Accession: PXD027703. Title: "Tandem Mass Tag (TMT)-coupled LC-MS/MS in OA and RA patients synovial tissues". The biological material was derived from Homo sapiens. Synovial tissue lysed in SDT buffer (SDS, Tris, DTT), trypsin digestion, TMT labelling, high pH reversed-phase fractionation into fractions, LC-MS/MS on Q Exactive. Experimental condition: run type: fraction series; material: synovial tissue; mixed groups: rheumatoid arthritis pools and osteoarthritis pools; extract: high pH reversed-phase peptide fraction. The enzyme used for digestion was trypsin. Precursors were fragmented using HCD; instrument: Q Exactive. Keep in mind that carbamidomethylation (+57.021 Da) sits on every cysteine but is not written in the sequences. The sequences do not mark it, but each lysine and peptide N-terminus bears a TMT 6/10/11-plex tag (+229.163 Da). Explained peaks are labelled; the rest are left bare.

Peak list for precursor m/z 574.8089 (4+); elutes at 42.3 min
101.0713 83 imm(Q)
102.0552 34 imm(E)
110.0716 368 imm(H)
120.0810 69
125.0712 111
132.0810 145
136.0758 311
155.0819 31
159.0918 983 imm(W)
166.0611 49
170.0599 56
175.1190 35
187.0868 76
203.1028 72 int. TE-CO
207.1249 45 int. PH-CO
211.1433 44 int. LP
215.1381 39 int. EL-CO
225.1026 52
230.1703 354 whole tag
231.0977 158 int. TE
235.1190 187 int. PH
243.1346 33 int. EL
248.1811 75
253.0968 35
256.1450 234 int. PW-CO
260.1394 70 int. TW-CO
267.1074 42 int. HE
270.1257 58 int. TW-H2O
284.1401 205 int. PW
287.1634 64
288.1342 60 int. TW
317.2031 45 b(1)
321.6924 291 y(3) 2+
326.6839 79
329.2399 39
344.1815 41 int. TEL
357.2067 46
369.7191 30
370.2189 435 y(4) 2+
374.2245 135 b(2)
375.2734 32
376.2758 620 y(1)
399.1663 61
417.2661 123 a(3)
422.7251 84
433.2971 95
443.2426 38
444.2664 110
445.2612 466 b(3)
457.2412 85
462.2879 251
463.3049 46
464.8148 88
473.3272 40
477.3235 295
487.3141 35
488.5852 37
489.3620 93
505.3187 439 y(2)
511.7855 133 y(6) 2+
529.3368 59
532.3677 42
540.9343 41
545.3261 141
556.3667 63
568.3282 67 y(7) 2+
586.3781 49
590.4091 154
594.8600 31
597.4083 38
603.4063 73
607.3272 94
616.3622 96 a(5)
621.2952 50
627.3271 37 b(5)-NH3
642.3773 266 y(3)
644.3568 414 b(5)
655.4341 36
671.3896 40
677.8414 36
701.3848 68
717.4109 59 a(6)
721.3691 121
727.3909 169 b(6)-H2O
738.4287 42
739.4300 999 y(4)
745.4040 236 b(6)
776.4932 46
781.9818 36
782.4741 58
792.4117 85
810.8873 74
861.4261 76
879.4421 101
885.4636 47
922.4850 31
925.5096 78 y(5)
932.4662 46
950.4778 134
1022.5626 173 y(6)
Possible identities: {"SGAQATWTELPWPHEK": 0.99}
Elemental formula: C100[13C]8H160N24[15N]2O29
Precursor error: +0.5 ppm
Explained intensity: 65%
Source protein: Hemopexin (HPX, P02790)
Neutral mass: 2295.206 Da
Stretches of unproven order: Q4-A5, W7-E9